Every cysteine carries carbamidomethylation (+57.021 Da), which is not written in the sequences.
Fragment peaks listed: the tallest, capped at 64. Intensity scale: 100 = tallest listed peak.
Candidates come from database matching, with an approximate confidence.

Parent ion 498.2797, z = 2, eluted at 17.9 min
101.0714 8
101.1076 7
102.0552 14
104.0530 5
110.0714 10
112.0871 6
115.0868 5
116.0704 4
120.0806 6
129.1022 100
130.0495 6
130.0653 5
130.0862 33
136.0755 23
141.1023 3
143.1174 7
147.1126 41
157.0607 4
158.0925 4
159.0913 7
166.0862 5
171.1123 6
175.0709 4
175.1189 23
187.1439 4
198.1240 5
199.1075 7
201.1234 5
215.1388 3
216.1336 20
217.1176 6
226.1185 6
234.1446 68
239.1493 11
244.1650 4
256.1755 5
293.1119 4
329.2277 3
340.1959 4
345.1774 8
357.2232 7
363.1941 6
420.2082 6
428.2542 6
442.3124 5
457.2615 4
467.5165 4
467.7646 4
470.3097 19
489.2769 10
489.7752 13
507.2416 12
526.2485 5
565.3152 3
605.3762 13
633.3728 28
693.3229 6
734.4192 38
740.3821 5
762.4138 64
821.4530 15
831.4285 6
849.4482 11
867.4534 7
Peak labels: y1 +K (147.11), y2 +S (234.14), y3 +E (363.19), y4 +Y (526.25), y6 +TI (740.38), b2 +VR (256.18), b3 +T (357.22), b4 +I (470.31), b5 +Y (633.37), b6 +E (762.41), b7 +S (849.45), y1-H2O (129.10), y1-NH3 (130.09), y2-H2O (216.13), y2-NH3 (217.12), y3-H2O (345.18), b2-NH3 (239.15), b3-NH3 (340.20), b7-H2O (831.43), a3 (329.23), a4 (442.31), a5 (605.38), a6 (734.42), a7 (821.45), precursor-H2O²⁺ (489.28), precursor-NH3²⁺ (489.78), internal-TI-CO (187.14), internal-TI (215.14), internal-YE (293.11), internal-TIYE (507.24), imm K (101.11), imm E (102.06), imm R-NH3 (112.09), imm Y (136.08)
Call: VRTIYESK, almost certain, 99%
Mods: none
Theoretical neutral mass: 994.5447 Da
Bonds covered: 6 of 7
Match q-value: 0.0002
Taxon: Homo sapiens
Order taken from the database: V1-R2

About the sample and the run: Sample species: Homo sapiens. Proteolytic enzyme: trypsin. These are HCD spectra acquired on Orbitrap Exploris 240.